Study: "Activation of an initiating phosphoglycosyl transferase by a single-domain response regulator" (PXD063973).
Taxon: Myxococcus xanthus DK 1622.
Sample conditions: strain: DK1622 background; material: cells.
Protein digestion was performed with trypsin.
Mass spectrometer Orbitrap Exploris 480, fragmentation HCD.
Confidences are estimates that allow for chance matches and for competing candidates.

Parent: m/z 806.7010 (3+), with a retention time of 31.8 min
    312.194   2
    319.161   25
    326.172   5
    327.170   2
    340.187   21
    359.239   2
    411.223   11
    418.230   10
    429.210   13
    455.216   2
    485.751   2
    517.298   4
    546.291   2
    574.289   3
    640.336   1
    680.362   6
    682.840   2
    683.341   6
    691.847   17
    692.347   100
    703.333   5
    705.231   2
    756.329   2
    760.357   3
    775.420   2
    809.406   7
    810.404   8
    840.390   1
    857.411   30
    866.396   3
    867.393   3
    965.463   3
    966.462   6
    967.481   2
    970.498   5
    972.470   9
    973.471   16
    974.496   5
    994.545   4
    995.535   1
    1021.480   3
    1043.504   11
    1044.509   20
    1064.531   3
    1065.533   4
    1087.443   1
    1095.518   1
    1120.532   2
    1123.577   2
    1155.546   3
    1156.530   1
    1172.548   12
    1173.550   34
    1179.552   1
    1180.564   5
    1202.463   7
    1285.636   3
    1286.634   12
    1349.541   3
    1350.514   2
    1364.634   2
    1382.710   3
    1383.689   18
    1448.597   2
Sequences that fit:
  VDTNC(cam)DPDGIDFVIPGNDDAIR (prob. 90%)
PTMs: carbamidomethylation on C5
Theoretical neutral mass: 2417.0805 Da
Error: +0.3 ppm
Explained intensity: 14%
Bond coverage: 8 of 21
Order not shown by the fragments: V1-I10, N17-D19, A20-R22
Fragment matches:
359.239: y3
429.210: y8^2+
485.751: y9^2+
703.333: y6
760.357: y7
840.390: y8-17
857.411: y8
970.498: y9
1087.443: b10
1202.463: b11
1349.541: b12
1448.597: b13